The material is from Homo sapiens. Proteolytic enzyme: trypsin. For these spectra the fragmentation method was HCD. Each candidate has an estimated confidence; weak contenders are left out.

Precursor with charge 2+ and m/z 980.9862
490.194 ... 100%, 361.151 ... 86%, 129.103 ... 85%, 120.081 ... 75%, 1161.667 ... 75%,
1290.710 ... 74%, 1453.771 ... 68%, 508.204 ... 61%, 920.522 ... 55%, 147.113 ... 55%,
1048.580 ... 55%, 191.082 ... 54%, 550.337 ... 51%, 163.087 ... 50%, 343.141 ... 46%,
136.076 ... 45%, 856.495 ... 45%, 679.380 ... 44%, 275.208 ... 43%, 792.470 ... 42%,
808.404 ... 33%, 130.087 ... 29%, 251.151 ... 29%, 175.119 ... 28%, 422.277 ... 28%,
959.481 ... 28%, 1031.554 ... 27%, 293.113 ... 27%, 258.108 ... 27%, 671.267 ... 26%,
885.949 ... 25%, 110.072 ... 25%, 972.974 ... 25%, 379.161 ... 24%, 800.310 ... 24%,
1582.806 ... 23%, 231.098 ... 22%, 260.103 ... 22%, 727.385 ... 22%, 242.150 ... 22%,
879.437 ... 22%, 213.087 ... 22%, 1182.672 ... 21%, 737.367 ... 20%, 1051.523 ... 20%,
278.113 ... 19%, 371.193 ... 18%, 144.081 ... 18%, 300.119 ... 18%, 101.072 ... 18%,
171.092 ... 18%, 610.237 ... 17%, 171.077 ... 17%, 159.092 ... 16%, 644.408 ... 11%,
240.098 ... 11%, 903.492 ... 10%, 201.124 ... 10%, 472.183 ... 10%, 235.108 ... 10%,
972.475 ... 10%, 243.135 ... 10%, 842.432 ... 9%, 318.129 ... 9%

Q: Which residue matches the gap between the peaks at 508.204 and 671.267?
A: Measured gap 163.063 versus residue mass 163.063: a match to tyrosine (Y).

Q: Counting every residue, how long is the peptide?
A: 15 residues.

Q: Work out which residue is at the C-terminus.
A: Lysine, i.e. K.

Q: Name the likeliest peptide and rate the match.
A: [Carbamyl]-FSTEYELQQLEQFKK (almost certain)

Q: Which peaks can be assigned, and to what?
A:
101.072	imm. Q
120.081	imm. F
129.103	y1-H2O
130.087	y1-NH3
136.076	imm. Y
147.113	y1
163.087	a1
191.082	b1
213.087	int. TE-H2O
231.098	int. TE
240.098	int. EQ-H2O
242.150	int. LQ
243.135	int. EL
258.108	int. EQ
260.103	b2-H2O
275.208	y2
278.113	b2
293.113	int. EY
300.119	int. STE-H2O
318.129	int. STE
361.151	b3-H2O
371.193	int. ELQ
379.161	b3
422.277	y3
490.194	b4-H2O
508.204	b4
550.337	y4
671.267	b5
679.380	y5
727.385	y11++
792.470	y6
800.310	b6
842.432	y13++
885.949	y14++
903.492	y7-NH3
920.522	y7
972.475	prec-NH3++
1031.554	y8-NH3
1048.580	y8
1161.667	y9
1290.710	y10
1453.771	y11
1582.806	y12

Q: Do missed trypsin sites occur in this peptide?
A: Total missed: 1 (after K14).

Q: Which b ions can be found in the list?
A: b1, b2, b3, b4, b5 and b6.